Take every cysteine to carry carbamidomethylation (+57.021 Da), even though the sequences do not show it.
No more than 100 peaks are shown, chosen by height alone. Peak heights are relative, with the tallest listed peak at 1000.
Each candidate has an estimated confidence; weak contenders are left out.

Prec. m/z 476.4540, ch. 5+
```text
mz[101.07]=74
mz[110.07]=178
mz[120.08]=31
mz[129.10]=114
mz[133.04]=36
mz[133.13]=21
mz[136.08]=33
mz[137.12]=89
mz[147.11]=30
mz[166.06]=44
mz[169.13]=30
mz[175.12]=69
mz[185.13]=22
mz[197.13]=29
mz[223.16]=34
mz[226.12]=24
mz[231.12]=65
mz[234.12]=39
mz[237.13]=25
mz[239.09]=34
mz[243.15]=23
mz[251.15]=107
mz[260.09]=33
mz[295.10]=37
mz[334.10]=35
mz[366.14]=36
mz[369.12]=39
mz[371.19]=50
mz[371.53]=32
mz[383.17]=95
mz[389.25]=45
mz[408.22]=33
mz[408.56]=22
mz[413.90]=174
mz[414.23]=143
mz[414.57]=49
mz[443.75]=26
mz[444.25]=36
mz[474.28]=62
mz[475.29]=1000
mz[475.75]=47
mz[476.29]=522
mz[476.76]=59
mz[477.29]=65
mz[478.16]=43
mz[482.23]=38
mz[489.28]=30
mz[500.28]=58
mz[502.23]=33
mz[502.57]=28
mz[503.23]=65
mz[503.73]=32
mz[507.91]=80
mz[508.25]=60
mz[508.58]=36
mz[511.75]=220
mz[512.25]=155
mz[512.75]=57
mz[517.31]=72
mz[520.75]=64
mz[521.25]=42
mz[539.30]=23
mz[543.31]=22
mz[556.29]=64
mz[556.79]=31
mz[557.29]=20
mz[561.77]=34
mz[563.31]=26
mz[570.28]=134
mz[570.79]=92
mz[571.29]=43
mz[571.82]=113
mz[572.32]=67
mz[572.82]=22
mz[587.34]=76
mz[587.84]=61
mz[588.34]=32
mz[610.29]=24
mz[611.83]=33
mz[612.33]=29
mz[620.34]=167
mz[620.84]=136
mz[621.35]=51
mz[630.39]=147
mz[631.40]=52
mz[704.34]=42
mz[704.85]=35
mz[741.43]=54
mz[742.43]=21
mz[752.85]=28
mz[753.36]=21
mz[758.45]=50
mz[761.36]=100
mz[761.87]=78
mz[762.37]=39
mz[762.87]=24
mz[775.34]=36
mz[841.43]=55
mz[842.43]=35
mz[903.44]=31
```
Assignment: CGSKDNIKHVPGGGNVQIQNKK (prob. 99%)
Molecular formula: C99H168N34O32S; Matched intensity: 51%; Source protein: Microtubule-associated protein 4 (MAP4, P27816); Taxon: Homo sapiens; Observed mass: 2377.234 Da; Stretches of unproven order: C1-I7, N20-K21
Peak identities: 147.11 (y1) | 389.25 (y3) | 517.31 (y4) | 630.39 (y5) | 758.45 (y6) | 543.31 (y10++) | 571.82 (y11++) | 620.34 (y12++) | 413.90 (y12+++) | 775.34 (b7) | 903.44 (b8) | 520.75 (b9++) | 570.28 (b10++) | 704.34 (b14++) | 761.36 (b15++) | 507.91 (b15+++) | 129.10 (y1-H2O) | 500.28 (y4-NH3) | 741.43 (y6-NH3) | 563.31 (y11-NH3++) | 611.83 (y12-NH3++) | 511.75 (b9-H2O++) | 561.77 (b10-NH3++) | 610.29 (b11-NH3++) | 752.85 (b15-NH3++) | 133.04 (a1) | 169.13 (int. VP-CO) | 197.13 (int. VP) | 237.13 (int. HV) | 243.15 (int. NK) | 383.17 (int. PGGGN) | 101.07 (immonium Q) | 110.07 (immonium H) | 414.23 (y12+++ isotope) | 414.57 (y12+++ 2nd isotope) | 508.25 (b15+++ isotope) | 508.58 (b15+++ 2nd isotope) | 512.25 (b9-H2O++ isotope) | 512.75 (b9-H2O++ 2nd isotope) | 521.25 (b9++ isotope) | 570.79 (b10++ isotope) | 571.29 (b10++ 2nd isotope) | 572.32 (y11++ isotope) | 572.82 (y11++ 2nd isotope) | 620.84 (y12++ isotope) | 621.35 (y12++ 2nd isotope) | 631.40 (y5 isotope) | 704.85 (b14++ isotope) | 742.43 (y6-NH3 isotope) | 753.36 (b15-NH3++ isotope) | 761.87 (b15++ isotope) | 762.37 (b15++ 2nd isotope) | 762.87 (b15++ 3rd isotope)

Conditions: Sampled organism(s): Homo sapiens. Sample details: extract: whole proteome; method: triplex SILAC (light/medium/heavy), basic reversed-phase fractionation, Q Exactive; silac mix: light DMSO, medium lenalidomide 1 uM, heavy lenalidomide 10 uM; fraction: 02. The sample was digested using trypsin. Which fragmentation method? HCD.